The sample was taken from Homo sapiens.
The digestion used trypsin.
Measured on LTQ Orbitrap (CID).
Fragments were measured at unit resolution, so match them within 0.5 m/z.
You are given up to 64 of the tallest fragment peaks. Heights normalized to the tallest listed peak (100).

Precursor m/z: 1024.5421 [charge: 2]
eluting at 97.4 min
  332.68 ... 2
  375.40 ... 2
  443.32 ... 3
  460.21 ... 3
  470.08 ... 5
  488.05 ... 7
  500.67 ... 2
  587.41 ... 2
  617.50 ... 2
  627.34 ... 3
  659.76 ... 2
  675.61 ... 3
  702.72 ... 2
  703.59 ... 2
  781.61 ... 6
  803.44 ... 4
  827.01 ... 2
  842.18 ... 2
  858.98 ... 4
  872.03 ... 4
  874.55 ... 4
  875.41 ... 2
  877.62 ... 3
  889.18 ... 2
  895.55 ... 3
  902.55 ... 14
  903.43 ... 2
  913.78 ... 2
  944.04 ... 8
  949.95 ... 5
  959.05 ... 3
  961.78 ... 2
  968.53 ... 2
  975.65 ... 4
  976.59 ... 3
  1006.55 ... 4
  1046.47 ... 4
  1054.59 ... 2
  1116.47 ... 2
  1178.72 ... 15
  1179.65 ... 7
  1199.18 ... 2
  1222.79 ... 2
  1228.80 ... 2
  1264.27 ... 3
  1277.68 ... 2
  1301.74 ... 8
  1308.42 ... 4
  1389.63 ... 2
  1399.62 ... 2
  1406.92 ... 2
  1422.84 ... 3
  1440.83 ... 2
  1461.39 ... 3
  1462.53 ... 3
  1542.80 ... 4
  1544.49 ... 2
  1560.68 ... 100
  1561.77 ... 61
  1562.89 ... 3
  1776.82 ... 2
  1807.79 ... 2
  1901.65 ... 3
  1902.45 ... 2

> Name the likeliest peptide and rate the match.
#1 MLSGVPDAVFDLTDLDVLK (near certain, 99%)

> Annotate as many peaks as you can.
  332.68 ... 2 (n/a)
  375.40 ... 2 (n/a)
  443.32 ... 3 (n/a)
  460.21 ... 3 (a5)
  470.08 ... 5 (b5-H2O)
  488.05 ... 7 (b5)
  500.67 ... 2 (n/a)
  587.41 ... 2 (y5)
  617.50 ... 2 (n/a)
  627.34 ... 3 (n/a)
  659.76 ... 2 (n/a)
  675.61 ... 3 (n/a)
  702.72 ... 2 (n/a)
  703.59 ... 2 (n/a)
  781.61 ... 6 (n/a)
  803.44 ... 4 (y7)
  827.01 ... 2 (n/a)
  842.18 ... 2 (n/a)
  858.98 ... 4 (y16²⁺)
  872.03 ... 4 (n/a)
  874.55 ... 4 (n/a)
  875.41 ... 2 (n/a)
  877.62 ... 3 (n/a)
  889.18 ... 2 (n/a)
  895.55 ... 3 (n/a)
  902.55 ... 14 (y17²⁺)
  903.43 ... 2 (n/a)
  913.78 ... 2 (n/a)
  944.04 ... 8 (n/a)
  949.95 ... 5 (n/a)
  959.05 ... 3 (y18²⁺)
  961.78 ... 2 (n/a)
  968.53 ... 2 (n/a)
  975.65 ... 4 (n/a)
  976.59 ... 3 (n/a)
  1006.55 ... 4 (n/a)
  1046.47 ... 4 (n/a)
  1054.59 ... 2 (n/a)
  1116.47 ... 2 (n/a)
  1178.72 ... 15 (y10)
  1179.65 ... 7 (y10 13C)
  1199.18 ... 2 (n/a)
  1222.79 ... 2 (n/a)
  1228.80 ... 2 (n/a)
  1264.27 ... 3 (n/a)
  1277.68 ... 2 (y11)
  1301.74 ... 8 (n/a)
  1308.42 ... 4 (n/a)
  1389.63 ... 2 (n/a)
  1399.62 ... 2 (n/a)
  1406.92 ... 2 (n/a)
  1422.84 ... 3 (n/a)
  1440.83 ... 2 (n/a)
  1461.39 ... 3 (b14)
  1462.53 ... 3 (b14 13C)
  1542.80 ... 4 (y14-H2O)
  1544.49 ... 2 (n/a)
  1560.68 ... 100 (y14)
  1561.77 ... 61 (y14 13C)
  1562.89 ... 3 (n/a)
  1776.82 ... 2 (n/a)
  1807.79 ... 2 (n/a)
  1901.65 ... 3 (b18)
  1902.45 ... 2 (b18 13C)

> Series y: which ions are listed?
y5, y7, y10, y11, y14, y16, y17 and y18.

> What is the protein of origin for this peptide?
Volume-regulated anion channel subunit LRRC8D (LRRC8D, Q7L1W4), residues 478 to 496.